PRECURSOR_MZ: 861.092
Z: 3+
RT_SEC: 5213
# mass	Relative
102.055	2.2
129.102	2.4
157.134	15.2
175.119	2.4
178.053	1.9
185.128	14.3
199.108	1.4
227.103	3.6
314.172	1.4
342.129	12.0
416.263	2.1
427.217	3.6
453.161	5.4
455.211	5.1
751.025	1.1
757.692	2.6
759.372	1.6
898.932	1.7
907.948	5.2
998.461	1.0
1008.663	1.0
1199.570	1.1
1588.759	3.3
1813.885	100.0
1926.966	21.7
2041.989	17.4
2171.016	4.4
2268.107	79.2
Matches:
- ALEPEDLPQAAEQDEMRLELQR: fairly confident
PTMs: none
Formula: C108H177N31O40S
Organism: Mus musculus
Residues the ladder does not order: A1-L2, P8-Q9, A11-E19, L20-Q21
Labelled peaks: 1813.885 y(15), 2268.107 y(19), 1926.966 y(16), 2041.989 y(17), 157.134 a(2), 185.128 b(2), 342.129 int PED, 455.211 int PEDL, 2171.016 y(18), 227.103 int EP, 1588.759 y(13), 175.119 y(1), 102.055 immonium E, 416.263 y(3), 898.932 y(15)-NH3++, 759.372 y(12)++, 199.108 int EP-CO, 314.172 b(3)

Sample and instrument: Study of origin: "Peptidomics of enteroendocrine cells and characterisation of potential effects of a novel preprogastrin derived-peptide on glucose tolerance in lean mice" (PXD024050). Sample origin: Mus musculus. Protease treatment was omitted before the peptides were measured. Mass spectrometer: Q Exactive.